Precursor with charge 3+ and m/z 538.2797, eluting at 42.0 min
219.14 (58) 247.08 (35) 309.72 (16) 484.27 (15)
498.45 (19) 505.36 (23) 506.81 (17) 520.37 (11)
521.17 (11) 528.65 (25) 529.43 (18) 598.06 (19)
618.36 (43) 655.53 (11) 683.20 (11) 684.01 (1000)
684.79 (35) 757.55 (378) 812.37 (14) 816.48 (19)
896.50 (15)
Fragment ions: 618.36 [y6+], 684.01 [y13++], 757.55 [y14++ +F], 247.08 [b2+ +VF], 219.14 [a2+]
Top hit: VFGDDAYKVPVSSTK
Match confidence: 99%
Modifications: none | Backbone bonds with an ion: 3 of 14 | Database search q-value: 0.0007 | Observed mass: 1611.817 Da

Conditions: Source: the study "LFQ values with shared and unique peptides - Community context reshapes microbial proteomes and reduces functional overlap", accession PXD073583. Synthetic consortia of gut-derived bacteria were grown as single cultures, pairwise cultures and four-member communities in YCFA medium with wheat straw fiber or fructose as the carbon source. Proteomes of cell pellets and supernatants were profiled to test how community partners, versus carbon source, shape each species' protein abundance and functional overlap. The sample: medium: YCFA medium. The sample was digested using trypsin. Dissociation method: CID. MS2 resolution: low (0.5 m/z tolerance).